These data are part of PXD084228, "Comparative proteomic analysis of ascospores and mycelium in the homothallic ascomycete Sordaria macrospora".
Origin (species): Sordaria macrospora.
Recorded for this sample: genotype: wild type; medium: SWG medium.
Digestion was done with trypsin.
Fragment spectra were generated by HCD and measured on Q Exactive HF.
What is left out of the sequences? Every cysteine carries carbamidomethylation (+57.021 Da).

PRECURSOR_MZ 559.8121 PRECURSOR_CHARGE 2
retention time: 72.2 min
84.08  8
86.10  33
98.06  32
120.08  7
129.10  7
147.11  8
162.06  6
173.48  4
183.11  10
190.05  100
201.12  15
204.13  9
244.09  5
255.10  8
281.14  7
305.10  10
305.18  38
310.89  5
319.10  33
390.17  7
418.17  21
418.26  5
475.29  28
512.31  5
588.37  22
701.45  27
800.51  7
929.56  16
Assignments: 147.11 (y1) | 204.13 (y2) | 305.18 (y3) | 418.26 (y4) | 475.29 (y5) | 588.37 (y6) | 701.45 (y7) | 800.51 (y8) | 929.56 (y9) | 190.05 (b1) | 319.10 (b2) | 418.17 (b3) | 129.10 (y1-H2O) | 255.10 (b2-CH4SO) | 162.06 (a1) | 390.17 (a3) | 84.08 (immonium K-NH3) | 86.10 (immonium L/I)
Proposed peptides:
1. (+42.01)-M(+15.99)EVLLGITGK 0.99
Theoretical neutral mass: 1117.6053 Da
Neutral mass: 1117.610 Da
Residues whose order the peaks leave open: none